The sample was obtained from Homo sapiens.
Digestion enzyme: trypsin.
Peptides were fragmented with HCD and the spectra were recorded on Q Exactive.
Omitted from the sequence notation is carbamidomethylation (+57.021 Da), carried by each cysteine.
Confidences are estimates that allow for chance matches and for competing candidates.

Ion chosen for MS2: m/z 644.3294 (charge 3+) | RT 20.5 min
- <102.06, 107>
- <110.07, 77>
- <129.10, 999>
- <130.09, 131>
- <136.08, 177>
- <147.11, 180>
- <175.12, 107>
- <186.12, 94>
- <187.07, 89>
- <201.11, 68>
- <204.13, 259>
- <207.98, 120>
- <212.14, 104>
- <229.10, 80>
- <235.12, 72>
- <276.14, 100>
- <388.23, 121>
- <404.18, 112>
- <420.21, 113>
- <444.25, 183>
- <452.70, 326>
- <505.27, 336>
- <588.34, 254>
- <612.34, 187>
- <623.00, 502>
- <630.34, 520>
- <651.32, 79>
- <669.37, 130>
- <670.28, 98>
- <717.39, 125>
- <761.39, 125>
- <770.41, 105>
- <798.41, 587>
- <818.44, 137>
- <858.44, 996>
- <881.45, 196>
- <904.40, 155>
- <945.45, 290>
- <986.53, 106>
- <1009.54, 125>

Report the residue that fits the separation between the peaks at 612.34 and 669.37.
The interval measures 57.03 and matches glycine (G), residue mass 57.02.

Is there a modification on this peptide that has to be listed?
Yes. The peptide carries the following: oxidation on M9.

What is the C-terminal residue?
The residue is lysine (K).

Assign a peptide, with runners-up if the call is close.
SRLSPAGEM(ox)KPMPLSEGK - 0.99

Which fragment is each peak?
129.10	y_1-H2O
858.44	y_8
798.41	b_8
630.34	y_6
623.00	precursor-CH4SO^3
945.45	b_9
204.13	y_2
881.45	b_9-CH4SO
612.34	b_6
444.25	b_4
147.11	y_1
130.09	y_1-NH3
669.37	b_7
1009.54	b_10-CH4SO
761.39	y_7
420.21	y_4
102.06	E immonium
986.53	y_9
770.41	a_8
276.14	int(M(ox)K)
186.12	y_2-H2O
187.07	int(GE)
229.10	int(PM)
651.32	b_12^2
201.11	int(PM-CO)

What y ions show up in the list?
y1, y2, y4, y6, y7, y8 and y9.